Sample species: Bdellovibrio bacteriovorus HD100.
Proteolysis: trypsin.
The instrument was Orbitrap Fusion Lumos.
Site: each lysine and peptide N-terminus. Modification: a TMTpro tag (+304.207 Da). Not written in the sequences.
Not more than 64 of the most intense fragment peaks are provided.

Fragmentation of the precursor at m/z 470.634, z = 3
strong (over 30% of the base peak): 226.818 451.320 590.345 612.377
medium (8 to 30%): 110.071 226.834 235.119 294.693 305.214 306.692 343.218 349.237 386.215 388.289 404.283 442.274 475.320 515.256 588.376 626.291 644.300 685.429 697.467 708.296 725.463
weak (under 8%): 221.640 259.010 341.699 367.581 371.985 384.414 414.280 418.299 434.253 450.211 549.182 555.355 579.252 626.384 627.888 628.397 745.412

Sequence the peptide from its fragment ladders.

A neutral mass of 1408.880 Da follows from the precursor at m/z 470.634 with charge 3+.

The y ions, taken from the C-terminus, build up from water plus a proton (19.018):
y1 451.320: +432.302 = K(+304.21)
y2 588.376: +137.056 = H
y3 685.429: +97.053 = P
Going from the last y ion to the whole peptide (MH+): 724.46 = a gap (residues unknown)

b ladder, starting at 1.007 for a proton, read from the N-terminus:
b1 442.274: +441.267 = H with the terminal +304.21
b2 555.355: +113.081 = L/I
b3 612.377: +57.022 = G
b4 725.463: +113.086 = L/I
Interval from the last b ion to the full peptide (MH+ less H2O): 666.41 = a gap (residues unknown)

Matched to HLGIPHK, 1408.880 Da calc. The steps do not tell L from I, so the letters chosen there are not shown by the ladders.

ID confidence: 0.99
What each peak is:
451.320,y(1)
612.377,b(3)
294.693,y(2)^2
442.274,b(1)
685.429,y(3)
306.692,b(3)^2
343.218,y(3)^2
305.214,tag ion
110.071,immonium H
588.376,y(2)
697.467,a(4)
725.463,b(4)
555.355,b(2)
221.640,b(1)^2
414.280,a(1)